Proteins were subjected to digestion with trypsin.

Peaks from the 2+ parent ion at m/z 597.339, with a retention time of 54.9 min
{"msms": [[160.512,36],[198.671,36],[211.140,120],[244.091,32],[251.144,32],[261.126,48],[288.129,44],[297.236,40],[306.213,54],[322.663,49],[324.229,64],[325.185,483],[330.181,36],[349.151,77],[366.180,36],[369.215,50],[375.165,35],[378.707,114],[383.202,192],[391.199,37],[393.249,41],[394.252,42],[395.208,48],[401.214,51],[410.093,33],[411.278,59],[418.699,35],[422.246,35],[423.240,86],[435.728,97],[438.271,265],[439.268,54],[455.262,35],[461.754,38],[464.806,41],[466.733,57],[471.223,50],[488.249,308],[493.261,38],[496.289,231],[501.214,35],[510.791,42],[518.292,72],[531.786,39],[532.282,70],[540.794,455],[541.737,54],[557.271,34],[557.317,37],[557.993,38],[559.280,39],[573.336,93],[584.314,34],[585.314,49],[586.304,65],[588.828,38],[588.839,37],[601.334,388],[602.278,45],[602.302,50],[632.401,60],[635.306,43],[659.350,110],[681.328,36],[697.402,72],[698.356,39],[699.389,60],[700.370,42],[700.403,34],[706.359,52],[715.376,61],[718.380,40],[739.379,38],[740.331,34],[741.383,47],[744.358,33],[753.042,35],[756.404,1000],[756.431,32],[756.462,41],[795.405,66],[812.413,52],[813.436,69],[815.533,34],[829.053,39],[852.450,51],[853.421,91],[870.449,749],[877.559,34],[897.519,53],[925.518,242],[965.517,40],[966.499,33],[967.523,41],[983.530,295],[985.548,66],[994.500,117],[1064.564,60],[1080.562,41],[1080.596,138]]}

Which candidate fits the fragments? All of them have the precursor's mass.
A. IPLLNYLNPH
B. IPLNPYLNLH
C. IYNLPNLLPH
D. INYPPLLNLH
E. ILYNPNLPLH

Which one? B, IPLNPYLNLH. Counting the matched b and y ions gives 7 for A, 14 for B, 5 for C, 8 for D and 5 for E.

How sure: 99%
Matched peaks: 261.126 = int(PY); 306.213 = b3-H2O; 324.229 = b3; 325.185 = int(PLN); 330.181 = y5²⁺; 366.180 = y3-NH3; 375.165 = int(NPY); 378.707 = y6²⁺; 383.202 = y3; 391.199 = int(YLN); 435.728 = y7²⁺; 438.271 = b4; 488.249 = int(LNPY); 496.289 = y4; 518.292 = b5-NH3; 532.282 = y9-NH3²⁺; 540.794 = y9²⁺; 588.828 = precursor-NH3²⁺; 601.334 = int(PYLNL); 659.350 = y5; 739.379 = y6-NH3; 756.404 = y6; 853.421 = y7-NH3; 870.449 = y7; 897.519 = a8; 925.518 = b8; 966.499 = y8-NH3; 983.530 = y8; 1080.596 = y9